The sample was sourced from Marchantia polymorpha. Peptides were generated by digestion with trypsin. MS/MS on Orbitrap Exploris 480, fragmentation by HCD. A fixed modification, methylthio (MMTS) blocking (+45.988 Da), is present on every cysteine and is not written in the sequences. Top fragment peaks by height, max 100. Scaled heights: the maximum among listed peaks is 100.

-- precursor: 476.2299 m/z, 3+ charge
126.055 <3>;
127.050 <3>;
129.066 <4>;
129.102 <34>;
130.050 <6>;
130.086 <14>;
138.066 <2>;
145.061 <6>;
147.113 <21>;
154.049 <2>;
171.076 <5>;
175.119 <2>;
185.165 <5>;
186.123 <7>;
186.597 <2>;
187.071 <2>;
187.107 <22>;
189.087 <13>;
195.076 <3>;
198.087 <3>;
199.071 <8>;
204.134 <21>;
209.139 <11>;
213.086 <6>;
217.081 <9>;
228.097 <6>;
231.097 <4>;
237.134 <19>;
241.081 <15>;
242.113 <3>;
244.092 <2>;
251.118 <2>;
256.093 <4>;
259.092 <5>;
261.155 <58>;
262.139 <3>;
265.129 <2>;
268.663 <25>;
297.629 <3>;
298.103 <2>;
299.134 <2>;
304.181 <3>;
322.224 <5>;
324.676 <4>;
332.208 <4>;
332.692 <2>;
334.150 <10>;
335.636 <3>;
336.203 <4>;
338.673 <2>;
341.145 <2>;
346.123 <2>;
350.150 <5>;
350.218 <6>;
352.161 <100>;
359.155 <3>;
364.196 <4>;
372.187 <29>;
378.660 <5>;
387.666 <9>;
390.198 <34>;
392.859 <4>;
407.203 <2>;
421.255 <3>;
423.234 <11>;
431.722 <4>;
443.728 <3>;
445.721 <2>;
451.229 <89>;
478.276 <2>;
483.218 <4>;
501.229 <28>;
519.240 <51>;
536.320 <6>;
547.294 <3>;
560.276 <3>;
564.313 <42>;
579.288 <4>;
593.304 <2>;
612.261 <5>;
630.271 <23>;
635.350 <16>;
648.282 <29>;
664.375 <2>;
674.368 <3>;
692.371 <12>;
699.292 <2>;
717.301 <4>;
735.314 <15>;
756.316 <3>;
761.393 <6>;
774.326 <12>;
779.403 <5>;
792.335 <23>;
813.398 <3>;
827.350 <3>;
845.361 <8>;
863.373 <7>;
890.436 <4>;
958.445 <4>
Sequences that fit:
1) DVHVIAGSEEEGGK - 99%
Modified residues: none | Molecular formula: C59H95N17O24 | Precursor error: -4.0 ppm | Share of listed intensity explained: 83% | Backbone bonds with an ion: 11 of 13 | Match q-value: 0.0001 | Observed mass: 1425.668 Da | Order not fixed by the main ion series: D1-H3
Annotation:
147.113	y1 +K
204.134	y2 +G
261.155	y3 +G
390.198	y4 +E
519.240	y5 +E
648.282	y6 +E
735.314	y7 +S
792.335	y8 +G
863.373	y9 +A
352.161	b3 +DVH
451.229	b4 +V
564.313	b5 +I
635.350	b6 +A
692.371	b7 +G
779.403	b8 +S
129.102	y1-H2O
130.086	y1-NH3
186.123	y2-H2O
372.187	y4-H2O
186.597	y4-H2O++
501.229	y5-H2O
251.118	y5-H2O++
630.271	y6-H2O
717.301	y7-H2O
359.155	y7-H2O++
774.326	y8-H2O
387.666	y8-H2O++
845.361	y9-H2O
958.445	y10-H2O
334.150	b3-H2O
761.393	b8-H2O
890.436	b9-H2O
445.721	b9-H2O++
187.107	a2
423.234	a4
536.320	a5
664.375	a7
127.050	internal GS-H2O
129.066	internal AG
145.061	internal GS
187.071	internal EG
189.087	internal SE-CO
199.071	internal SE-H2O
209.139	internal VH-CO
217.081	internal SE
231.097	internal EE-CO
237.134	internal VH
241.081	internal EE-H2O
244.092	internal EGG
259.092	internal EE
336.203	internal VHV
346.123	internal SEE
350.218	internal HVI
421.255	internal HVIA